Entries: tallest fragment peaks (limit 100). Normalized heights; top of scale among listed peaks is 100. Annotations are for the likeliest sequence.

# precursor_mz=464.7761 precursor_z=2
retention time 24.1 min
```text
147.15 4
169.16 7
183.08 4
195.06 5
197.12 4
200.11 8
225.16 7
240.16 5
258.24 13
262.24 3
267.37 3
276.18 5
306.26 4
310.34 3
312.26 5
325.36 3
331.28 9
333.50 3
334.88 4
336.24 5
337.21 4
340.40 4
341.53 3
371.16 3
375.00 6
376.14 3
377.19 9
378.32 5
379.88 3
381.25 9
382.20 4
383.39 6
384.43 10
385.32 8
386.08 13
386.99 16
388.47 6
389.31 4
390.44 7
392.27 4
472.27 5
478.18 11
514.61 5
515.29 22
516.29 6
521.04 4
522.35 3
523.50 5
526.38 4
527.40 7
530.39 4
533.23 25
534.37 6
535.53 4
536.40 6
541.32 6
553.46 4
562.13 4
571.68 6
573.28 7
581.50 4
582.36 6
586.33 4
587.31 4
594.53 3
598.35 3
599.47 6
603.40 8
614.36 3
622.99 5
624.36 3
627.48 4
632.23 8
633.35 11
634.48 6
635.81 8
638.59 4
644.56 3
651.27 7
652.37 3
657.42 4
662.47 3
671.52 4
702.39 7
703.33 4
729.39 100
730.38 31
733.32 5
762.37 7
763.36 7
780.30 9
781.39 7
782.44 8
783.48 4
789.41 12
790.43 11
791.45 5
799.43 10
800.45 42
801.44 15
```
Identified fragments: y1 (147.15); b2-NH3 (183.08); b2 (200.11); y5-H2O 2+ (258.24); y3 (331.28); y5-H2O (515.29); y5 (533.23); y5 M+1 (534.37); b6 (598.35); y6-H2O (614.36); y6 (632.23); y7 (729.39); y7 M+1 (730.38); b8 (782.44); y8 (800.45); y8 M+1 (801.44)
Match: KAPVTTPSK, almost certain
Mods: none; Chemical formula: C41H73N11O13; Theoretical neutral mass: 927.5389 Da; Bond coverage: 6 of 8; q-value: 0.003; Protein match: Lipoprotein (Bd3199, Q6MIF9); Protein positions: 113-121; Precursor neutral mass: 927.538 Da; Stretches of unproven order: P7-S8

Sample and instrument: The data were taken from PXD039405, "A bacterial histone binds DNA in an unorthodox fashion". Conditions of this sample: organism: Bdellovibrio bacteriovorus; material: cells; extract: sucrose gradient top fraction (soluble cytosolic proteins); method: LTQ Orbitrap Velos, CID, 120 min stepped gradient. Digestion protease: trypsin. Fragmentation by CID. Fragment m/z values are accurate only to about 0.5.